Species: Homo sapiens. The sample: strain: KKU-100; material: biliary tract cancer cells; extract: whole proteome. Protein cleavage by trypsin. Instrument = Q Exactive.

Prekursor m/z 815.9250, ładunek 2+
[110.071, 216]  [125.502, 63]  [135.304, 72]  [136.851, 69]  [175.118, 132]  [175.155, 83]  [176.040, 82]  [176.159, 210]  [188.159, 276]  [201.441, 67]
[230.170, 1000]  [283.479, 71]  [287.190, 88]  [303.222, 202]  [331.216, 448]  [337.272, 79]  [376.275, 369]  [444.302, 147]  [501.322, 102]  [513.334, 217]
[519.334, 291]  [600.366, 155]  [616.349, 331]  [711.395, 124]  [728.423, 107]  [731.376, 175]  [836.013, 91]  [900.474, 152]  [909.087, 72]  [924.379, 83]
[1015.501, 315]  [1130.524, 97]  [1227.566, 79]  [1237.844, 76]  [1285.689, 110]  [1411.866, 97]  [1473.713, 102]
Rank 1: (tmt)-TIGN(deam)N(deam)GDQSHK(tmt) (prob. 99%)
PTMs: a TMT 6/10/11-plex tag on the N-terminus, deamidation on N4, deamidation on N5 and a TMT 6/10/11-plex tag on K11 | Precursor error: -0.6 ppm | Share of listed intensity explained: 64% | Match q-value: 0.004 | Residues whose order the peaks leave open: G6-D7
Identified fragments: 376.275 [y1 +K(tmt)], 513.334 [y2 +H], 600.366 [y3 +S], 728.423 [y4 +Q], 900.474 [y6 +GD], 1015.501 [y7 +N(deam)], 1130.524 [y8 +N(deam)], 331.216 [b1 +(tmt)-T], 444.302 [b2 +I], 501.322 [b3 +G], 616.349 [b4 +N(deam)], 731.376 [b5 +N(deam)], 711.395 [y4-NH3], 303.222 [a1], 110.071 [Imm-H], 230.170 [tag ion]